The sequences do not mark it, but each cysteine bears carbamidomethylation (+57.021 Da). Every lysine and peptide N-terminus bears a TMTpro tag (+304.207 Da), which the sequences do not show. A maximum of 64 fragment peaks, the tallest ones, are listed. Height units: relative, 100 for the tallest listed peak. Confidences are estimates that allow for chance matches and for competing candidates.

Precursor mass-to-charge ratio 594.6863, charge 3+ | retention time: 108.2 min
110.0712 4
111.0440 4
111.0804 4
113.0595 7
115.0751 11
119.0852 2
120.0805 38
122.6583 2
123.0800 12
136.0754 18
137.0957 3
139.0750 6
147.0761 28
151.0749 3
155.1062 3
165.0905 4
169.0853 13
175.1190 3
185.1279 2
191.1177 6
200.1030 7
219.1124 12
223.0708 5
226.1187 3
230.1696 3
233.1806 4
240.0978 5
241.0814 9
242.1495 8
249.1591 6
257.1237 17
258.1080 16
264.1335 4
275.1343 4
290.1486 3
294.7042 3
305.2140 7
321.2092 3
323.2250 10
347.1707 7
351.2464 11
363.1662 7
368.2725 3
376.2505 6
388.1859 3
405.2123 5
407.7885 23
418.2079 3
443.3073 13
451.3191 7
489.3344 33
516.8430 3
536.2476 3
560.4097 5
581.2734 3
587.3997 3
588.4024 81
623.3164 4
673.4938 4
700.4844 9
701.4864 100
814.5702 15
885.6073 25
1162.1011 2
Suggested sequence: ALVLIAFAQYLQQ
Probability: 99%
Alternative assignments: -
Mods: only the fixed ones
Calculated mass: 1781.0412 Da
Precursor error: -2.3 ppm
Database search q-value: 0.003
Protein match: Albumin (ALB, P02768)
Position in protein: 45-57
Protein's organism: Homo sapiens
Measured neutral mass: 1781.037 Da
Stretches of unproven order: F7-L11
Explained peaks:
b_4: 701.4864
b_3: 588.4024
F immonium: 120.0805
b_2: 489.3344
y_1: 147.0761
b_6: 885.6073
Y immonium: 136.0754
y_2-H2O: 257.1237
y_2-NH3: 258.1080
b_5: 814.5702
int(AF): 219.1124
int(LQ): 242.1495
tag ion: 305.2140
int(AQ): 200.1030
int(FAQ): 347.1707
int(AQY): 363.1662
b_1: 376.2505
int(AF-CO): 191.1177
a_3: 560.4097
int(QYL): 405.2123
y_2: 275.1343
a_4: 673.4938
int(AFA): 290.1486
int(AFAQ): 418.2079
int(IA): 185.1279

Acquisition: Taxonomy: Homo sapiens. The proteins had been digested by trypsin. Data were collected with HCD fragmentation on Orbitrap Exploris 480.